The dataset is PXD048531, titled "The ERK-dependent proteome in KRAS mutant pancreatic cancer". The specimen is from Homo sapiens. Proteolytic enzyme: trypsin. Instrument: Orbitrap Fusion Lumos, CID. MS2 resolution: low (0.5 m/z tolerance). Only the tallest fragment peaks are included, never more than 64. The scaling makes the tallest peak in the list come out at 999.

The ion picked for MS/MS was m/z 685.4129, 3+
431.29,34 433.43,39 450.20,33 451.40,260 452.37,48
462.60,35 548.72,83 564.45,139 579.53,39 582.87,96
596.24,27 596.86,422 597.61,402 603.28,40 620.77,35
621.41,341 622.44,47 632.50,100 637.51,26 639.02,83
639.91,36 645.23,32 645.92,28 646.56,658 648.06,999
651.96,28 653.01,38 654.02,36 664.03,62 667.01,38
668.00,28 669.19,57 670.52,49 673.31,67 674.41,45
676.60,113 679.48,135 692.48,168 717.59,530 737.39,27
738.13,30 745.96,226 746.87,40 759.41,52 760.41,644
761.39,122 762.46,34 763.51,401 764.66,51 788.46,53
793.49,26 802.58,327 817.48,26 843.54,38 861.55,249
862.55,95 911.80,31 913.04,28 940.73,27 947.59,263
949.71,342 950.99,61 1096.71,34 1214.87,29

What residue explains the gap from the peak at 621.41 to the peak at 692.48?
Subtraction gives 71.07, which matches the residue mass of alanine (A) (71.04).

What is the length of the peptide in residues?
It contains 14 residues.

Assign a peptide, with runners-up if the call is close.
[TMTpro]-QIVDTPPHVAAGLK[TMTpro]
Chance of being right: 99%

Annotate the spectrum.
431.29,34 [?] 433.43,39 [?] 450.20,33 [?] 451.40,260 [y1] 452.37,48 [y1 isotope]
462.60,35 [?] 548.72,83 [y8++] 564.45,139 [y2] 579.53,39 [?] 582.87,96 [?]
596.24,27 [?] 596.86,422 [b8++] 597.61,402 [y9++] 603.28,40 [?] 620.77,35 [?]
621.41,341 [y3] 622.44,47 [y3 isotope] 632.50,100 [?] 637.51,26 [?] 639.02,83 [y10-H2O++]
639.91,36 [?] 645.23,32 [?] 645.92,28 [?] 646.56,658 [b9++] 648.06,999 [y10++]
651.96,28 [?] 653.01,38 [?] 654.02,36 [?] 664.03,62 [?] 667.01,38 [?]
668.00,28 [?] 669.19,57 [?] 670.52,49 [?] 673.31,67 [?] 674.41,45 [?]
676.60,113 [?] 679.48,135 [p-H2O+++] 692.48,168 [y4] 717.59,530 [b11++] 737.39,27 [?]
738.13,30 [?] 745.96,226 [b12++ or y12-H2O++] 746.87,40 [?] 759.41,52 [?] 760.41,644 [b4]
761.39,122 [b4 isotope] 762.46,34 [?] 763.51,401 [y5] 764.66,51 [y5 isotope] 788.46,53 [?]
793.49,26 [?] 802.58,327 [b13++] 817.48,26 [?] 843.54,38 [b5-H2O] 861.55,249 [b5]
862.55,95 [y6] 911.80,31 [?] 913.04,28 [?] 940.73,27 [?] 947.59,263 [?]
949.71,342 [?] 950.99,61 [?] 1096.71,34 [y8] 1214.87,29 [?]

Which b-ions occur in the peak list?
b4, b5, b8, b9, b11 and b13.

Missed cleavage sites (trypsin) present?
Missed sites: 0.